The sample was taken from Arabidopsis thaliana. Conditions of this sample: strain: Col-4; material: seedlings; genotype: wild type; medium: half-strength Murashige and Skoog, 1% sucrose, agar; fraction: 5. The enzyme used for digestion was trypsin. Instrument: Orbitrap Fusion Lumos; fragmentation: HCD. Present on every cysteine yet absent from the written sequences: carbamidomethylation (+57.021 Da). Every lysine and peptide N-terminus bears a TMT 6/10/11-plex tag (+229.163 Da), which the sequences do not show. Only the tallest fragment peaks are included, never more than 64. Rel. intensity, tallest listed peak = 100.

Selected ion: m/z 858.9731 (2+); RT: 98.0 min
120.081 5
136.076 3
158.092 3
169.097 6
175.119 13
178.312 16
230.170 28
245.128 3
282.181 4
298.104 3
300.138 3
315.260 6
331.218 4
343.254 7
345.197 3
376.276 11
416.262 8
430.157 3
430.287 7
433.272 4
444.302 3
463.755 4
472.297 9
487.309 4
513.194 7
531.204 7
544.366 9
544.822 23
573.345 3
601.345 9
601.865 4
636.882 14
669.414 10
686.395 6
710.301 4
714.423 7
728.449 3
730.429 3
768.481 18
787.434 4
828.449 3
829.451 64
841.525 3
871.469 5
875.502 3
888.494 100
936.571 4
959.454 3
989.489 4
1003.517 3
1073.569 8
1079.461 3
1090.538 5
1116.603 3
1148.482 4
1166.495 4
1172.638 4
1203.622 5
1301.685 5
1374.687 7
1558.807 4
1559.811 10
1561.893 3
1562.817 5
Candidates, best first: {"LEELDPFVEQIR": "99%"}
Modifications: only the fixed ones
Monoisotopic mass: 1715.9297 Da
Mass error: +1.1 ppm
Matched intensity: 55%
Cleavages seen: 9 of 11
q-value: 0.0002
What each peak is: 888.494 = y(7), 829.451 = b(5), 230.170 = tag ion, 175.119 = y(1), 601.345 = b(3), 472.297 = b(2), 416.262 = y(3), 1073.569 = b(7), 343.254 = b(1), 714.423 = b(4), 1374.687 = y(11), 315.260 = a(1), 120.081 = Imm-F, 871.469 = y(7)-NH3, 1301.685 = b(9), 1172.638 = b(8), 573.345 = a(3), 444.302 = a(2), 1116.603 = y(9), 1003.517 = y(8), 158.092 = y(1)-NH3, 245.128 = internal-PF